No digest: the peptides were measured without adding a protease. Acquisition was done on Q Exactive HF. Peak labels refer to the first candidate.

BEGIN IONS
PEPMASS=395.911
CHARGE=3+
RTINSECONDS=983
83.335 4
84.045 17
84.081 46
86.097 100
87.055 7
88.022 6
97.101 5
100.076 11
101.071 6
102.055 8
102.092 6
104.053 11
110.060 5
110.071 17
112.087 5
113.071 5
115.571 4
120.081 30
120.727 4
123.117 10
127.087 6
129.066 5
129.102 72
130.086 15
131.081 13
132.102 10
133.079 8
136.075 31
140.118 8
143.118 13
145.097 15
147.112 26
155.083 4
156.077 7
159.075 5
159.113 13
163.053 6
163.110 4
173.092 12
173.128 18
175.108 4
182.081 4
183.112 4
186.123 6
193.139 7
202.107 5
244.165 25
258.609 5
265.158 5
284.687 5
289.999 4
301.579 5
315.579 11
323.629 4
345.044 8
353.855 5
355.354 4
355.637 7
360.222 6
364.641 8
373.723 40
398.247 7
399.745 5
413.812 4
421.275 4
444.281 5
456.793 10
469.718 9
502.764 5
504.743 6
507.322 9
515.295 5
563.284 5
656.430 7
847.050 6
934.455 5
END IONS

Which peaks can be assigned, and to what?
y1 (147.112) | y2 (244.165) | y4 (444.281) | y6 (656.430) | y8^2 (421.275) | y9^2 (456.793) | y10^2 (507.322) | b2 (173.092) | y1-H2O (129.102) | y1-NH3 (130.086) | b2-H2O (155.083) | a2 (145.097) | Imm-K-NH3 (84.081) | Imm-L/I (86.097)

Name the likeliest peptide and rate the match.
ATTAGKLVSLPK, probability 0.99

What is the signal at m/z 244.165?
Ion: y2. m/z: 244.165. Corresponds to the last 2 residues (PK), charge 1+.

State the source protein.
L-serine dehydratase/L-threonine deaminase (SDS, P20132), residues 204 to 215.

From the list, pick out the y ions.
y1, y2, y4, y6, y8, y9 and y10.